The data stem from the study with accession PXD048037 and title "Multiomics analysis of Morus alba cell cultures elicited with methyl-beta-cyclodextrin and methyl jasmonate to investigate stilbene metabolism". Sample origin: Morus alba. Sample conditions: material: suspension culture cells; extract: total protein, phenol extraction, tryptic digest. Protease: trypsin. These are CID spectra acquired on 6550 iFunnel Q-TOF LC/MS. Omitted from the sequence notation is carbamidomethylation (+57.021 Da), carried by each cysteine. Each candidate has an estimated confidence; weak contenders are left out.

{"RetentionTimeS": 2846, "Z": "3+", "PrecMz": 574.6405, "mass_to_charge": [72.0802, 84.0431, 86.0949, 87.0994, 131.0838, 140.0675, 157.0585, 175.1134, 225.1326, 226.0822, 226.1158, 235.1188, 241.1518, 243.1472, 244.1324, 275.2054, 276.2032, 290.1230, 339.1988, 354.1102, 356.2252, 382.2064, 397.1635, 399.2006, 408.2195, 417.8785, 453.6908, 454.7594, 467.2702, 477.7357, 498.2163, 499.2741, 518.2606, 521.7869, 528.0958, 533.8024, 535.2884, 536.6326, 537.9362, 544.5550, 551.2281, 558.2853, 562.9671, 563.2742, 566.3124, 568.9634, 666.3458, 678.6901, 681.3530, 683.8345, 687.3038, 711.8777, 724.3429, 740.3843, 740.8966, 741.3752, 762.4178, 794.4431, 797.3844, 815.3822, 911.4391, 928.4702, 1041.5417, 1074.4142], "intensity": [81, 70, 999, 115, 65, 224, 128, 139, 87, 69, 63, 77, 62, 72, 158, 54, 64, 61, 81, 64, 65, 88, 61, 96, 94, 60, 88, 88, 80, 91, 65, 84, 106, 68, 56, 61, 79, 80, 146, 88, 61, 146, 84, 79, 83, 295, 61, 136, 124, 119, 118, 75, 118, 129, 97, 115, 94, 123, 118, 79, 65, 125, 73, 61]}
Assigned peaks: y2 +KK = 275.21 | y6 = 681.35 | y7 +L = 794.44 | y13++ = 683.83 | y14++ +L = 740.38 | b2 +NK = 243.15 | b3 +L = 356.23 | b8 = 815.38 | b9 +L = 928.47 | b10 +L = 1041.54 | b14++ = 724.34 | b2-H2O = 225.13 | b2-NH3 = 226.12 | b3-NH3 = 339.20 | b4-H2O = 467.27 | b8-H2O = 797.38 | b8-H2O++ = 399.20 | b9-NH3 = 911.44 | precursor-NH3+++ = 568.96 | imm E-H2O = 84.04 | imm L/I = 86.09 | imm L/I isotope = 87.10
ID: NKLEGDASLLFGSDKK (0.90)
Modifications: none; Molecular formula: C75H124N20O26; Calculated mass: 1720.8996 Da; Intensity explained: 45%; Bonds covered: 6 of 15; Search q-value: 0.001; Neutral mass: 1720.900 Da; Residues whose order the peaks leave open: N1-K2, E4-S8, F11-D14